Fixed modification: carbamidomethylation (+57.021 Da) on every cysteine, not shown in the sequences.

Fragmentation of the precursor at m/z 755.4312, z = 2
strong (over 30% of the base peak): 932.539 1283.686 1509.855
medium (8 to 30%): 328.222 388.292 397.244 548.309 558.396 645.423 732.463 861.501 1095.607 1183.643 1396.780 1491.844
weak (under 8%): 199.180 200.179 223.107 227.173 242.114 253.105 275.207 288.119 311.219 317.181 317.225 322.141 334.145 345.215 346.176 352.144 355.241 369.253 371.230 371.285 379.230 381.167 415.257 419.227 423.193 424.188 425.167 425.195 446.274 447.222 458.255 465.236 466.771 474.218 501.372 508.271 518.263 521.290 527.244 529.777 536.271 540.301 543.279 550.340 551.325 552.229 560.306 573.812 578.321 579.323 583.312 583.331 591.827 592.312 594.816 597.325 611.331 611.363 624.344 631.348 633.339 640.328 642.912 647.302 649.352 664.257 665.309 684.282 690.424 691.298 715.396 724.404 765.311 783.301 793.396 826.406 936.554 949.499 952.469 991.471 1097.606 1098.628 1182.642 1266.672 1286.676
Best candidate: IITSYAESSGILKK, 99%
PTMs: none
Chemical formula: C68H116N16O22
Precursor mass error: +1.9 ppm
Explained intensity: 71%
Bonds covered: 12 of 13
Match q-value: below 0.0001
Residues the ladder does not order: none
Fragment assignments: 275.207 = y2, 388.292 = y3, 501.372 = y4, 558.396 = y5, 645.423 = y6, 732.463 = y7, 861.501 = y8, 932.539 = y9, 466.771 = y9^2, 1095.607 = y10, 548.309 = y10^2, 1182.642 = y11, 591.827 = y11^2, 1283.686 = y12, 1396.780 = y13, 227.173 = b2, 328.222 = b3, 415.257 = b4, 578.321 = b5, 649.352 = b6, 952.469 = b9, 458.255 = y9-NH3^2, 583.312 = y11-NH3^2, 1266.672 = y12-NH3, 633.339 = y12-H2O^2, 397.244 = b4-H2O, 560.306 = b5-H2O, 631.348 = b6-H2O, 991.471 = b10-H2O, 199.180 = a2, 1509.855 = p, 288.119 = AES internal, 322.141 = SYA internal, 371.230 = SGIL internal, 465.236 = ITSY internal

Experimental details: The sample was obtained from Caulobacter vibrioides NA1000. Sample details: strain: NA1000; material: whole cells. Digestion: trypsin. Which instrument? timsTOF Pro.